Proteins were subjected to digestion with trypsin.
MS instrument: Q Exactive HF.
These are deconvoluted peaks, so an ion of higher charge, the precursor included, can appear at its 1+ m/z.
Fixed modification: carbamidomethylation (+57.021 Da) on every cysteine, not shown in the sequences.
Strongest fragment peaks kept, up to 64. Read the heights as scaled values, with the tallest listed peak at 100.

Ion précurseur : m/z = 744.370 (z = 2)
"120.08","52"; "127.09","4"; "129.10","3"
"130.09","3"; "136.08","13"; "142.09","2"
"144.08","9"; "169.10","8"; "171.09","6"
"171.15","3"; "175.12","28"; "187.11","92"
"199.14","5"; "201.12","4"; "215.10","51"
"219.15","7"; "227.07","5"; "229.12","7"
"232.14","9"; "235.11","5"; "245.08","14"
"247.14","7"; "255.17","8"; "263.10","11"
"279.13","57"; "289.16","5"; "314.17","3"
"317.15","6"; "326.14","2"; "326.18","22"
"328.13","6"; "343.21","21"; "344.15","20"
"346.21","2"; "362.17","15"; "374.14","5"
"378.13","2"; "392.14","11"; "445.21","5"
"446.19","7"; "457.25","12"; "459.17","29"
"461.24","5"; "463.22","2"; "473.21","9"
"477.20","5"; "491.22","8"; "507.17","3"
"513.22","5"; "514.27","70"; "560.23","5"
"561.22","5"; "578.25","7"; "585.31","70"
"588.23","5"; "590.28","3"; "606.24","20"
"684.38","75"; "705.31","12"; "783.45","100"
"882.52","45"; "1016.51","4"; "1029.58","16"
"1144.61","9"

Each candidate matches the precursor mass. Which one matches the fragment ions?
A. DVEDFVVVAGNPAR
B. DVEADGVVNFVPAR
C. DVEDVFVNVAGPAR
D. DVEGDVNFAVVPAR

DVEDFVVVAGNPAR, choice A. Matched fragment ions of the b and y series: 15 for A, 5 for B, 10 for C and 5 for D.

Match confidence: fairly high, 90%
Fragment assignments: [(783.45, "y8"), (187.11, "a2"), (684.38, "y7"), (585.31, "y6"), (514.27, "y5"), (120.08, "imm F"), (215.10, "b2"), (882.52, "y9"), (459.17, "b4"), (175.12, "y1"), (326.18, "y3-NH3"), (343.21, "y3"), (344.15, "b3"), (606.24, "b5"), (1029.58, "y10"), (362.17, "int DFV"), (245.08, "int ED"), (457.25, "y4"), (705.31, "b6"), (263.10, "int DF"), (392.14, "int EDF"), (1144.61, "y11"), (169.10, "int PA"), (491.22, "int VEDF"), (578.25, "a5"), (219.15, "int FV-CO"), (247.14, "int FV"), (229.12, "int VE"), (374.14, "int EDF-H2O"), (235.11, "int DF-CO"), (461.24, "int DFVV"), (199.14, "int VV"), (227.07, "int ED-H2O"), (588.23, "b5-H2O"), (201.12, "int VE-CO"), (171.15, "int VV-CO"), (346.21, "int FVV")]